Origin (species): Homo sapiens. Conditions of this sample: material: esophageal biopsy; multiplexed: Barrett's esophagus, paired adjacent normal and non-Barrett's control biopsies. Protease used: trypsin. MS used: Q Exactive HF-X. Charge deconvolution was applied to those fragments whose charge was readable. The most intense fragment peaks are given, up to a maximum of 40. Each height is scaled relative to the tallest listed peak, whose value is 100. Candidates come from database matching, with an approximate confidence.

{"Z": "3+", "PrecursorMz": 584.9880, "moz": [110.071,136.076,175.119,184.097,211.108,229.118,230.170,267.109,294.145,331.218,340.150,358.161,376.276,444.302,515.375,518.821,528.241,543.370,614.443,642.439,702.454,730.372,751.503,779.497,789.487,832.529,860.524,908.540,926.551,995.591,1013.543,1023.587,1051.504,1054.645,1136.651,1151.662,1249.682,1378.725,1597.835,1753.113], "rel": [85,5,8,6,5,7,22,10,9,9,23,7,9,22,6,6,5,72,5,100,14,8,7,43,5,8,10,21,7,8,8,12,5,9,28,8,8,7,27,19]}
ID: (tmt)-K(tmt)DSAYPEELSR
How sure: very likely
Alternatives: none
PTMs: a TMT 6/10/11-plex tag on the N-terminus and a TMT 6/10/11-plex tag on K1
Explained intensity: 18%
Bonds covered: 7 of 10
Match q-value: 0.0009
Source protein: Beta-hexosaminidase subunit beta (HEXB, P07686)
Residues: 425-435
Organism: Homo sapiens
Cleavage: one end was not made by the enzyme
Residues whose order the peaks leave open: K1-D2, P6-E7, L9-S10
Labelled peaks:
imm(Y)	136.08
y1	175.12
cleaved tag	230.17
b2	702.45
y6	730.37
b3	789.49
a4	832.53
b4	860.52
a5	995.59
b5	1023.59
y9	1051.50
b7	1249.68
b8	1378.73